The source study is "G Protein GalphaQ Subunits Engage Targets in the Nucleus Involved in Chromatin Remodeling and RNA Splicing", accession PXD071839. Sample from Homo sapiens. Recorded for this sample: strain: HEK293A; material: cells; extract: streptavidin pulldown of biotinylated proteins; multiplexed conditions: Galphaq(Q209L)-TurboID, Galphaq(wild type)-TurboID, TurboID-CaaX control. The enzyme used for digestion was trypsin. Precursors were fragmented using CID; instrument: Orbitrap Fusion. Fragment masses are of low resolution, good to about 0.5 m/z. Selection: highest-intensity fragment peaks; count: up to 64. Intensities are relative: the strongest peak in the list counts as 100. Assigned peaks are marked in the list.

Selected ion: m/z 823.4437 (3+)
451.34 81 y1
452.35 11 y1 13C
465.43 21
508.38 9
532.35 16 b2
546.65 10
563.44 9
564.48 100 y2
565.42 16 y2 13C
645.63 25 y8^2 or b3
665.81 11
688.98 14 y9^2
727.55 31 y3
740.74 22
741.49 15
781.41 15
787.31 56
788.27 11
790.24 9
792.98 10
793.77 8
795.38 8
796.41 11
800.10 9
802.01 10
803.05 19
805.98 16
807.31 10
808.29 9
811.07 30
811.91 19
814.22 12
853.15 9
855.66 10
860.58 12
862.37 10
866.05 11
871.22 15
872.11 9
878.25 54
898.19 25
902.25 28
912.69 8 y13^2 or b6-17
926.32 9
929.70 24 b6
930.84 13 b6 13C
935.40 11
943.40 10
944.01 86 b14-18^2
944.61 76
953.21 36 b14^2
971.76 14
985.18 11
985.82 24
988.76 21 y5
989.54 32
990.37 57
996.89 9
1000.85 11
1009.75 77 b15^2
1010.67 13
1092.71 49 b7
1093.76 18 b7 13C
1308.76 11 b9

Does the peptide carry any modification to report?
Affirmative: a TMTpro tag on the N-terminus, carbamidomethylation on C12 and a TMTpro tag on K16.

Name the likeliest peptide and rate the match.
{"[TMTpro]-QVLGNLYSEGDC[Carbamidomethyl]TYLK[TMTpro]": "near certain"}

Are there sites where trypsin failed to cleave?
It has none.

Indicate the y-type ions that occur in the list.
y1, y2, y3, y5 and y9.